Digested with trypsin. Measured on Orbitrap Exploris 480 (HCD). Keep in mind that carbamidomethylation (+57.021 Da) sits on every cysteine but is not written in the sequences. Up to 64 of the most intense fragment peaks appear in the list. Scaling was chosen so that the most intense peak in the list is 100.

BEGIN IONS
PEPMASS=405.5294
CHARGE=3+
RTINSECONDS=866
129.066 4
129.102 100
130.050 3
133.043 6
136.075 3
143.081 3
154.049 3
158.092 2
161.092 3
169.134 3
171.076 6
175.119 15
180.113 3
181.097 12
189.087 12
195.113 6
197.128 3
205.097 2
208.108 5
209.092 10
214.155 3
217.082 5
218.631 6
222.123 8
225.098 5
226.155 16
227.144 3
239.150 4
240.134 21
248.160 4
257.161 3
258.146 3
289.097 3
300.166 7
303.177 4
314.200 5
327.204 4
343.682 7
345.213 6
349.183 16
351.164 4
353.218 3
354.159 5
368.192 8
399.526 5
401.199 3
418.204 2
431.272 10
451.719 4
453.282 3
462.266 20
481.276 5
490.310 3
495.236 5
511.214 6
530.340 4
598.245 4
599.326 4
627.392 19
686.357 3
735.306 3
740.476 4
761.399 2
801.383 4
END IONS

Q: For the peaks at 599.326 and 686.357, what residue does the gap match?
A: The interval measures 87.031 and matches serine (S), residue mass 87.032.

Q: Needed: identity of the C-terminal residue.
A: Arginine, i.e. R.

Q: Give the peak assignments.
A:
y1	175.12
y3	349.18
y4	462.27
y5	599.33
y5^2+	300.17
y6	686.36
y6^2+	343.68
y7	801.38
y7^2+	401.20
y8^2+	451.72
y9^2+	495.24
y1-NH3	158.09
b2-H2O	208.11
b2-NH3	209.09
b5-H2O	511.21
b6-H2O	598.25
b7-H2O	735.31
precursor-H2O^3+	399.53

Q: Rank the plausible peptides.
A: QPSTDSHISSR (0.99)